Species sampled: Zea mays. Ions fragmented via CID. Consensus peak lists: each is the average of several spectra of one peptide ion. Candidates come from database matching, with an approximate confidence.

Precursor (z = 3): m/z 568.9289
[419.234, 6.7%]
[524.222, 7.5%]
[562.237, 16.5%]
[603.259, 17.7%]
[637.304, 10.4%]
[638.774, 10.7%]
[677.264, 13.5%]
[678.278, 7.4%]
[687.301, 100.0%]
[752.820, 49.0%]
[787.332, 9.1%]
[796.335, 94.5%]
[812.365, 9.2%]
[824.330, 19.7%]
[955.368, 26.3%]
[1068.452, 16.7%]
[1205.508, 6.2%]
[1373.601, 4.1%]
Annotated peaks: y5 at 562.237 | y6 at 677.264 | y7 at 824.330 | y8 at 955.368 | y9 at 1068.452 | y10 at 1205.508 | y10(2+) at 603.259 | y11(2+) at 638.774 | y12 at 1373.601 | y12(2+) at 687.301 | y13(2+) at 752.820 | y14(2+) at 796.335 | b6 at 637.304 | y14-H2O(2+) at 787.332 | internal PAHL at 419.234 | y6 iso1 at 678.278
Peptide candidates:
#1 ISMPAHLMFDGQDDK (99%)
Modified residues: none
Calculated mass: 1703.7647 Da
Explained intensity: 96%